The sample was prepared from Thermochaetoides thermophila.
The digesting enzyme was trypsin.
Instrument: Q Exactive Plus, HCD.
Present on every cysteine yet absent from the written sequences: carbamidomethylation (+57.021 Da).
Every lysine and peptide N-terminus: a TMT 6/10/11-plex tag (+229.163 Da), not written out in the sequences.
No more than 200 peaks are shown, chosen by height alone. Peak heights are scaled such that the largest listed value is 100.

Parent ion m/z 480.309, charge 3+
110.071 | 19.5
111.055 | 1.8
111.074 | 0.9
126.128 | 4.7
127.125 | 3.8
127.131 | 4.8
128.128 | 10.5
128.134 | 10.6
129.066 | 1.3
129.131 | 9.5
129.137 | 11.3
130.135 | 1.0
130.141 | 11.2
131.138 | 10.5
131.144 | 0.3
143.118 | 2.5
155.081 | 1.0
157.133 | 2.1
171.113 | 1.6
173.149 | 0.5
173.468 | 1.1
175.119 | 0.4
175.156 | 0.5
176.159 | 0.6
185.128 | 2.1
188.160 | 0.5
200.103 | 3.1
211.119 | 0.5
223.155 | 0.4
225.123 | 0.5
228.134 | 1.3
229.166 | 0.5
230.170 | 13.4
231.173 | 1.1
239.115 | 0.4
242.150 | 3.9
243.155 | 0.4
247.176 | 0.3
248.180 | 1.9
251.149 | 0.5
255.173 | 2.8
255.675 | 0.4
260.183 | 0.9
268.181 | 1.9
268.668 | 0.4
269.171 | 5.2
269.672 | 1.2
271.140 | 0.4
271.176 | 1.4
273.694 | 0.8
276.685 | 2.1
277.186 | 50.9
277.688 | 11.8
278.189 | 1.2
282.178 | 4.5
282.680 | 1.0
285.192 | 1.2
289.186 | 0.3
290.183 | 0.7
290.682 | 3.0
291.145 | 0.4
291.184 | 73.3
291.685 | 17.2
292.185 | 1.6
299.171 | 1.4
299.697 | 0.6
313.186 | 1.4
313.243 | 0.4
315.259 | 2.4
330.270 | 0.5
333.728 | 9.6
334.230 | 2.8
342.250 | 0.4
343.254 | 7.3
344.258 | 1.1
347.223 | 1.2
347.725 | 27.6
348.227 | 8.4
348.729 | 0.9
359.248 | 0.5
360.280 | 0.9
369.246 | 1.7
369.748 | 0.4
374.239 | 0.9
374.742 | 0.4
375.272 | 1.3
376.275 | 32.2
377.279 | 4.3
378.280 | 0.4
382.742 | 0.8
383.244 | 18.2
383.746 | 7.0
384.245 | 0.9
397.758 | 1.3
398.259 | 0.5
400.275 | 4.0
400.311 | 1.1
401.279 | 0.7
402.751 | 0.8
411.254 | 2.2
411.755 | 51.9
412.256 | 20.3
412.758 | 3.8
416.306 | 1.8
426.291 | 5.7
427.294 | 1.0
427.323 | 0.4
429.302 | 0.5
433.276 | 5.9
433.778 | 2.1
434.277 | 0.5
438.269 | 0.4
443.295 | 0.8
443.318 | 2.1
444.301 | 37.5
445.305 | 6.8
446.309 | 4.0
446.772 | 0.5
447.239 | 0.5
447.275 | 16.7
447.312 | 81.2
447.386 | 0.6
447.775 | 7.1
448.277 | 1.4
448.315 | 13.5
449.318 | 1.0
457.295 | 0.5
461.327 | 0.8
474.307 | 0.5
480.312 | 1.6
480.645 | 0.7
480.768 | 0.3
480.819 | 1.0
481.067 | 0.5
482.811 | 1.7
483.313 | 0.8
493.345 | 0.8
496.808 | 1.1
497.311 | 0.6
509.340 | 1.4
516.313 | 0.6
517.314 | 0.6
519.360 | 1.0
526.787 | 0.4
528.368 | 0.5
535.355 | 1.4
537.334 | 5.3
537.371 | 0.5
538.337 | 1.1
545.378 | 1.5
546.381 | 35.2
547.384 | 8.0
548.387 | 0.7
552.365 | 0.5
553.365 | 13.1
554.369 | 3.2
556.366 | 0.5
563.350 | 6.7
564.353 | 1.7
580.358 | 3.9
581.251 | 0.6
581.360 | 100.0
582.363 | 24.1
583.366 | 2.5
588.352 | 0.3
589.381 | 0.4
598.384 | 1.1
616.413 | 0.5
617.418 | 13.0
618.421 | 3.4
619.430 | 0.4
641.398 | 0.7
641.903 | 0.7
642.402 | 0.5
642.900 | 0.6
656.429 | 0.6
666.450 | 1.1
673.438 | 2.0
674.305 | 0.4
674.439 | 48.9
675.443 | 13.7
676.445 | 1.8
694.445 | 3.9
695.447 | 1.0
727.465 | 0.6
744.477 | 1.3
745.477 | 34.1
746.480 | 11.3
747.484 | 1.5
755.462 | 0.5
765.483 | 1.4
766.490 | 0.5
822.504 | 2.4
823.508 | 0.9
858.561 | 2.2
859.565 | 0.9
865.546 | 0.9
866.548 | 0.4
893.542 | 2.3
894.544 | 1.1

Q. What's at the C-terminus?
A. Residue: lysine (K).

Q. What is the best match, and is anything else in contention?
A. LTHLAGAVAK
Reliability: very strong, 99%
Next best: none in contention

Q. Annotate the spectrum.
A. 581.360 b3; 447.312 y2; 291.184 b3++; 411.755 b6++; 674.439 y5; 444.301 b2; 546.381 y3; 745.477 y6; 376.275 y1; 347.725 b4++; 582.363 b3 M+1; 412.256 b6++ M+1; 110.071 immonium H; 383.244 b5++; 291.685 b3++ M+1; 447.275 b7++; 675.443 y5 M+1; 230.170 whole tag; 553.365 a3; 617.418 y4; 746.480 y6 M+1; 129.137 tag reporter; 130.141 tag reporter; 128.134 tag reporter; 131.138 tag reporter; 128.128 tag reporter; 129.131 tag reporter; 348.227 b4++ M+1; 547.384 y3 M+1; 343.254 b1; 447.775 b7++ M+1; 383.746 b5++ M+1; 445.305 b2 M+1; 563.350 b3-H2O; 426.291 b2-H2O; 127.131 tag reporter; 126.128 tag reporter; 282.178 b3-H2O++; 377.279 y1 M+1; 446.309 b2 M+2; 242.150 LAG internal; 694.445 b4; 127.125 tag reporter; 412.758 b6++ M+2; 618.421 y4 M+1; 554.369 a3 M+1; 200.103 AGA internal; 143.118 AV-CO internal; 583.366 b3 M+2; 315.259 a1; 822.504 b6; 893.542 b7; 858.561 y7; 157.133 LA-CO internal; 185.128 LA internal; 676.445 y5 M+2; 416.306 a2; 564.353 b3-H2O M+1; 292.185 b3++ M+2; 480.312 prec+++; 171.113 AV internal; 747.484 y6 M+2; 313.186 LAGA internal; 299.171 AGAV internal; 765.483 b5; 448.277 b7++ M+2; 228.134 GAV internal; 129.066 AG internal; 231.173 whole tag M+1; 344.258 b1 M+1; 666.450 a4; 894.544 b7 M+1; 496.808 b8++; 695.447 b4 M+1; 130.135 tag reporter; 427.294 b2-H2O M+1; 282.680 b3-H2O++ M+1; 111.074 immonium H M+1; 823.508 b6 M+1; 348.729 b4++ M+2; 865.546 a7; 384.245 b5++ M+2; 374.239 b5-H2O++; 859.565 y7 M+1; 273.694 y3++; 402.751 b6-H2O++; 548.387 y3 M+2; 480.645 prec+++ M+1; 497.311 b8++ M+1; 359.248 y1-NH3; 528.368 y3-H2O; 251.149 HL internal; 211.119 TH-CO internal; 474.307 prec-H2O+++; 429.302 y2-H2O; 766.490 b5 M+1; 239.115 TH internal; 438.269 b7-H2O++; 378.280 y1 M+2; 619.430 y4 M+2; 374.742 b5-H2O++ M+1; 223.155 HL-CO internal; 866.548 a7 M+1; 243.155 LAG internal M+1; 131.144 tag reporter

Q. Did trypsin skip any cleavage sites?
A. There are none.

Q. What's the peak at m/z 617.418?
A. Assignment for m/z 617.418: y4, i.e. the last 4 residues (AVAK), charge 1+.

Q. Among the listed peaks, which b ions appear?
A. b1, b2, b3, b4, b5, b6, b7 and b8.

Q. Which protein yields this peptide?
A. Peptidase M20 dimerisation domain-containing protein (CTHT_0031810, G0S4V5, Chaetomium thermophilum), residues 450 to 459.